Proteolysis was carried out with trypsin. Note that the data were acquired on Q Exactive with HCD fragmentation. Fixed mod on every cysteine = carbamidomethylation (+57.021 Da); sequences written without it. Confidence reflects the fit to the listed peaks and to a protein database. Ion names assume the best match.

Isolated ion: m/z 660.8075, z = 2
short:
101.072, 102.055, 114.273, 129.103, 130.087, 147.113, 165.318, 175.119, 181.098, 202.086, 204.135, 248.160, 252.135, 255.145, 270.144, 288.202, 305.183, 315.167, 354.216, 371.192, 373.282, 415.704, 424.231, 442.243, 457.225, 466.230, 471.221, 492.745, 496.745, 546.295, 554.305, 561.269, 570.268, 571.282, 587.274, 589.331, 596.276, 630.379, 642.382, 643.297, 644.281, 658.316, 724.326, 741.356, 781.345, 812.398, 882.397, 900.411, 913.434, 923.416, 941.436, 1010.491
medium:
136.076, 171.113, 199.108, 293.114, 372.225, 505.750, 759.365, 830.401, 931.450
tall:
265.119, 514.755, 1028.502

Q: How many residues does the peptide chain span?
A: 12 residues long.

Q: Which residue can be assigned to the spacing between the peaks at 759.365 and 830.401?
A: A residue mass of 71.037, that of alanine (A), matches the observed gap of 71.036.

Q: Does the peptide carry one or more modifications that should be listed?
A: None.

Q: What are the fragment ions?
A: imm E at 102.06, y1-H2O at 129.10, y1-NH3 at 130.09, imm Y at 136.08, y1 at 147.11, int(PT-CO) at 171.11, int(PT-H2O) at 181.10, int(PT) at 199.11, y2 at 248.16, int(PTA-H2O) at 252.14, a2 at 265.12, int(PTA) at 270.14, b2 at 293.11, y3 at 305.18, int(PTAT) at 371.19, y8²⁺ at 415.70, y4-H2O at 424.23, y4 at 442.24, y9-H2O²⁺ at 457.23, y9²⁺ at 466.23, y10-H2O²⁺ at 505.75, y10²⁺ at 514.76, y11-H2O²⁺ at 570.27, y5 at 571.28, y6 at 658.32, y7-H2O at 741.36, y7 at 759.37, y8-H2O at 812.40, y8 at 830.40, y9-H2O at 913.43, y9 at 931.45, y10-H2O at 1010.49, y10 at 1028.50

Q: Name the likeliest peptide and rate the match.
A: YEPTATSEHGTK (99%)

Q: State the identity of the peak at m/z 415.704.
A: mz=415.704; ion=y8²⁺; description=the last 8 residues (ATSEHGTK), charge 2+

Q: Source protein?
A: Sodium/potassium-transporting ATPase subunit alpha-1 (ATP1A1, P09572, Gallus gallus), residues 10 to 21.

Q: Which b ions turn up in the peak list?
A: b2.

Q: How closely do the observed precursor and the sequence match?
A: The error is +0.8 ppm, given a calculated m/z of 660.8070.